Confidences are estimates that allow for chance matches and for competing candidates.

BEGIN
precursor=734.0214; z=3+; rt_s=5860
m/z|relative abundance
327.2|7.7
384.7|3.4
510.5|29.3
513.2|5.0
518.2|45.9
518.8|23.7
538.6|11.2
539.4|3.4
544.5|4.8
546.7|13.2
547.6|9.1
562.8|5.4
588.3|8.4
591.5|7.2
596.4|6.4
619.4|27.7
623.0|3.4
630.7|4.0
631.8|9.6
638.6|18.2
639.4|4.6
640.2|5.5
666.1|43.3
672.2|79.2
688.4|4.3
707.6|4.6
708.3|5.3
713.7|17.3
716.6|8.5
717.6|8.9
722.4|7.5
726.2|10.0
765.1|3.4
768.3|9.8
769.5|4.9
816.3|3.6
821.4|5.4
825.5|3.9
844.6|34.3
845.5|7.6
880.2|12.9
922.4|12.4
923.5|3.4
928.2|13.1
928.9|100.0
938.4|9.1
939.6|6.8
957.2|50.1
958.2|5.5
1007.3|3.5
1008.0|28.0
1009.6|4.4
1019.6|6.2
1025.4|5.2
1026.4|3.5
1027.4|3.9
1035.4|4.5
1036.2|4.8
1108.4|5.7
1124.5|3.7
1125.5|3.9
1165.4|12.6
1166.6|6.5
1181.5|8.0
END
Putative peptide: GETGPAGRP[Oxidation]GEVGPPGPP[Oxidation]GPAGEK, possible
Observed mass: 2199.042 Da
Fragment assignments:
| m/z | ion |
|---|---|
| 768.3 | y8 |
| 825.5 | y9 +G |
| 922.4 | y10 +P |
| 510.5 | y11²⁺ +P |
| 538.6 | y12²⁺ +G |
| 588.3 | y13²⁺ +V |
| 844.6 | y18²⁺ |
| 880.2 | y19²⁺ +A |
| 928.9 | y20²⁺ +P |
| 619.4 | y20³⁺ |
| 957.2 | y21²⁺ +G |
| 638.6 | y21³⁺ |
| 672.2 | y22³⁺ +T |
| 513.2 | b6 |
| 726.2 | b8 +GR |
| 1025.4 | b11 +P[Oxidation]GE |
| 1124.5 | b12 +V |
| 562.8 | b12²⁺ |
| 1181.5 | b13 +G |
| 591.5 | b13²⁺ |
| 688.4 | b15²⁺ +PP |
| 716.6 | b16²⁺ +G |
| 1027.4 | b23²⁺ |
| 666.1 | y22-H2O³⁺ |
| 821.4 | b9-H2O |
| 769.5 | y8 isotope |
| 923.5 | y10 isotope |
| 1026.4 | b11 isotope |

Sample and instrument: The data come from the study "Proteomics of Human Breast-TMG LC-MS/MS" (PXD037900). The study characterises the proteome of decellularized normal human breast tissue extracellular matrix and the tissue matrix gel hydrogel derived from it, to check that the hydrogel preserves native matrix proteins, especially collagens. Breast tissue from two mastectomy patients was decellularized, freeze-dried and analysed by LC-MS/MS. These runs cover the decellularized matrix samples. Cleaved with trypsin. The peptide ions were fragmented by CID. Expect fragment mass errors of up to 0.5 m/z.